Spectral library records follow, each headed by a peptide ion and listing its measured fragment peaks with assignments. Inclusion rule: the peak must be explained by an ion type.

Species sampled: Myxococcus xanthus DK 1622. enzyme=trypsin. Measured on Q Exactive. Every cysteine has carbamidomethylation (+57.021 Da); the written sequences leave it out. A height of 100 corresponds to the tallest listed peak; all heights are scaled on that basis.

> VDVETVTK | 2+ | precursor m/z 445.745
72.082 100 immonium V
74.061 2 immonium T
84.045 4 immonium E-H2O
84.081 3 immonium K-NH3
129.103 6 y1-H2O
130.087 2 y1-NH3
147.113 4 y1
187.108 17 a2
215.103 16 b2
230.150 2 y2-H2O
248.160 11 y2
312.156 3 int(VET-H2O)
330.166 3 int(VET)
344.146 2 int(DVE)
347.229 4 y3
448.279 6 y4
526.252 2 b5-H2O
559.306 2 y5-H2O
577.320 7 y5
676.389 14 y6
773.401 2 y7-H2O
791.417 14 y7
Probability correct: 0.99

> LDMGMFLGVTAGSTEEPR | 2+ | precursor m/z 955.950
175.119 7 y1
189.070 7 int(MG)
201.123 3 a2
227.102 2 int(EP)
229.119 7 b2
233.165 4 int(FL-CO)
255.146 5 y2-NH3
261.160 6 int(FL)
272.171 44 y2
279.117 4 int(MF)
304.096 15 int(DMG)
318.181 3 int(FLG)
320.109 10 int(MGM)
336.137 8 int(GMF)
401.214 8 y3
417.181 10 b4
435.136 8 int(DMGM)
449.221 8 int(GMFL)
467.179 4 int(MGMF)
548.219 9 b5
631.304 4 y5
667.293 3 a6
695.290 10 b6
718.343 6 y6
775.359 26 y7
808.378 3 b7
846.395 22 y8
929.435 2 y9-H2O
947.442 65 y9
1046.511 19 y10
1103.532 100 y11
1216.615 48 y12
1363.686 39 y13
1494.730 4 y14
1551.741 5 y15
Probability correct: 0.99

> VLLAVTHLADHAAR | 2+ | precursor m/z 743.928
110.072 29 immonium H
112.087 6 immonium R-NH3
143.117 18 int(AV-CO)
157.134 6 int(LA-CO)
158.092 6 y1-NH3
171.113 11 int(AV)
173.129 6 int(VT-CO)
175.119 58 y1
185.128 30 int(LA)
185.165 45 a2
199.179 11 int(LL-CO)
201.124 7 int(VT)
213.160 100 b2
227.175 11 int(LL)
284.196 23 int(LAV)
298.213 10 int(LLA)
326.244 49 b3
369.285 18 a4
397.280 46 b4
445.730 8 y8 2+
454.252 81 y4
496.255 10 y9 2+
496.349 6 b5
545.791 10 y10 2+
569.280 11 y5
581.306 11 y11 2+
637.852 33 y12 2+
640.315 41 y6
734.915 7 precursor-H2O 2+
753.398 43 y7
890.458 49 y8
991.508 82 y9
1033.596 9 b10
1090.574 44 y10
1161.608 32 y11
1274.683 20 y12
Probability correct: 0.99